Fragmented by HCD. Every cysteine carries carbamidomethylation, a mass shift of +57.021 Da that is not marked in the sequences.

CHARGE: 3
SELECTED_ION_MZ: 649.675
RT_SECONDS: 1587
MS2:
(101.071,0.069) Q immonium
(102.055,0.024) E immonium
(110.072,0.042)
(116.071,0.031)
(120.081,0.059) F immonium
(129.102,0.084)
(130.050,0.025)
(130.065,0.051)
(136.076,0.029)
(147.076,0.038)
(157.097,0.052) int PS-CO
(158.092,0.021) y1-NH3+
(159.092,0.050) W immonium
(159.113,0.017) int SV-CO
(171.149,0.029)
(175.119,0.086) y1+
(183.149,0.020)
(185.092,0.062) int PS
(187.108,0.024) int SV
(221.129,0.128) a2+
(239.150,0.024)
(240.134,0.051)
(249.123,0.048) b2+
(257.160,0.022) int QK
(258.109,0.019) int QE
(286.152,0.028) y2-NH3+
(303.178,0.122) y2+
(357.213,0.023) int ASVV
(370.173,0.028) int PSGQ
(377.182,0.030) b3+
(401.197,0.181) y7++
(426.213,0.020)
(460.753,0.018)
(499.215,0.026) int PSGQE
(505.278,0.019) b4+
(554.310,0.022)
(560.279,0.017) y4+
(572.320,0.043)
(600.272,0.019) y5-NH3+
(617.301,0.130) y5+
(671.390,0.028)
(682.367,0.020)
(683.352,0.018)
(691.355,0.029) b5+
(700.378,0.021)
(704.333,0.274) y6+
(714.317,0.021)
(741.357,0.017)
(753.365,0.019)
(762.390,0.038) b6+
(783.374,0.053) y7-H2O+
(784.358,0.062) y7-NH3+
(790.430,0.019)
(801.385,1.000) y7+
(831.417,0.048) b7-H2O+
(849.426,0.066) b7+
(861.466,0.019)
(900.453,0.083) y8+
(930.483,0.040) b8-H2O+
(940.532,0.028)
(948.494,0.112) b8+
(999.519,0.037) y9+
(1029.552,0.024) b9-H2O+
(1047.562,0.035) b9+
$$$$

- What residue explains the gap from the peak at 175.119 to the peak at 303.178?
  The step is 128.059; glutamine (Q) has residue mass 128.059 and matches it.

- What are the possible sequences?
  TFQKWASVVVPSGQEQR
Conf.: confident, 99%